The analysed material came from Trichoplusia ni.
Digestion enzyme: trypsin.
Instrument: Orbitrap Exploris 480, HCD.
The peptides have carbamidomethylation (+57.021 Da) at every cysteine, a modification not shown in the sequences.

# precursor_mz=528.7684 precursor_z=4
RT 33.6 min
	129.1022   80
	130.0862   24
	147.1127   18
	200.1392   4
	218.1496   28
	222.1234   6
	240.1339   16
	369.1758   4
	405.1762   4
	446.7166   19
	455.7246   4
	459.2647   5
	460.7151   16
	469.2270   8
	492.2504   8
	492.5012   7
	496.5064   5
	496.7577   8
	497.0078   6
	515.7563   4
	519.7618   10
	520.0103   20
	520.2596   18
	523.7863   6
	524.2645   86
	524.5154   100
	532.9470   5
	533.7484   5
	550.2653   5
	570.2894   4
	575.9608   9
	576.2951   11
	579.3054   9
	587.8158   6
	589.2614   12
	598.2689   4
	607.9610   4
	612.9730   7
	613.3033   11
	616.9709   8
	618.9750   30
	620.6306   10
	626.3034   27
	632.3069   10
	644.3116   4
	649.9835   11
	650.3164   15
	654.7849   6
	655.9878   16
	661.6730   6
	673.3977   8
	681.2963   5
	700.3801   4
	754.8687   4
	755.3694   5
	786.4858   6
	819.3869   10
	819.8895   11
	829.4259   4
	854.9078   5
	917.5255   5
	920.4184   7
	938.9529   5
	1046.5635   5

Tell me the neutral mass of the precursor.
2111.044 Da, found by subtracting 1.00728 from the m/z and multiplying the difference by 4.

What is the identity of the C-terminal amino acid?
Lysine [K].

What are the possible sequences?
EKEEREHQEMLARVEAK
Reliability: 0.99

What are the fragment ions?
{"129.10": "y1-H2O", "130.09": "y1-NH3", "147.11": "y1", "200.14": "y2-H2O", "218.15": "y2", "240.13": "b2-H2O", "369.18": "b3-H2O", "459.26": "y8++", "460.72": "b7-H2O++", "496.51": "y16++++", "496.76": "y16++++ 13C", "497.01": "y16++++ 13C2", "523.79": "y9++", "524.26": "p-H2O++++", "524.52": "p-NH3++++", "532.95": "y13+++", "533.75": "b8++", "575.96": "y14+++", "576.30": "y14+++ 13C", "579.31": "y10-NH3++", "587.82": "y10++", "589.26": "b9-H2O++", "598.27": "b9++", "618.98": "y15+++", "632.31": "b15+++", "654.78": "b10-H2O++", "655.99": "b16+++", "661.67": "y16+++", "673.40": "y6", "786.49": "y7", "917.53": "y8", "920.42": "b7-H2O", "938.95": "b15-H2O++", "1046.56": "y9"}